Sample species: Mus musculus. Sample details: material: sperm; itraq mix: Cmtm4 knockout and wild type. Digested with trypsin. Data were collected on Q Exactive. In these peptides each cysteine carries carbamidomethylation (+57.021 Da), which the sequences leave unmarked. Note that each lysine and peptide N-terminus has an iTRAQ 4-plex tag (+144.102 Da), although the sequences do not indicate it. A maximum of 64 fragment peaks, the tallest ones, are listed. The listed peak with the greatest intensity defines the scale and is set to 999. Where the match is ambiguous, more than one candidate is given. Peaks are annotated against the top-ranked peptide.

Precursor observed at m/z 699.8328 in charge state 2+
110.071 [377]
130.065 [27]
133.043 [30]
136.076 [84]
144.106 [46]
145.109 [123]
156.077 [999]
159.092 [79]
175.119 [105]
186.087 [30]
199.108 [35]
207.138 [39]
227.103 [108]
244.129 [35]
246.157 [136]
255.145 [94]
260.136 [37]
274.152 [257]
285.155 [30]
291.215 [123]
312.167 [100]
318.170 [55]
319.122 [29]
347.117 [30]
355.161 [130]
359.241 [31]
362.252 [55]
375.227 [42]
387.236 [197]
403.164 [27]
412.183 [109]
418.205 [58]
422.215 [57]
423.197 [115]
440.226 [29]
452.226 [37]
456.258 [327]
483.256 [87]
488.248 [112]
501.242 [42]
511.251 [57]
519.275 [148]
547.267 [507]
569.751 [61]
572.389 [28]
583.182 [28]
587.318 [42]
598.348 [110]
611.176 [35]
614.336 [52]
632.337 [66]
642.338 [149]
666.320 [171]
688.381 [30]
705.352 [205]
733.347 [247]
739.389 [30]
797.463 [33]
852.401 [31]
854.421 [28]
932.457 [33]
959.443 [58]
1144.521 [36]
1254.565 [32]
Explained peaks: 156.077: y1, 547.267: b3, 110.071: imm. H, 274.152: b1, 733.347: b4, 705.352: a4, 387.236: b2, 666.320: y6, 519.275: a3, 246.157: a1, 355.161: int PEQ, 145.109: intact tag, 423.197: y4-NH3, 412.183: int PEQG, 227.103: int PE, 312.167: y3, 255.145: y2, 159.092: imm. W, 959.443: b6, 511.251: int PEQGV, 422.215: y4-H2O, 1144.521: b8, 199.108: int PE-CO, 852.401: y7, 359.241: a2, 133.043: imm. C(cam), 285.155: int QGV, 347.117: int CW, 186.087: int QG, 440.226: y4, 319.122: int CW-CO
Leading candidate: ELCWPEQGVH (0.99)
Formula: C59[13C]3H91N16[15N]O18S; Precursor error: -0.7 ppm; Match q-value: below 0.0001; Source protein: Ciliary microtubule inner protein 1 (Cimip1, Q9DA42); Residues the ladder does not order: P5-E6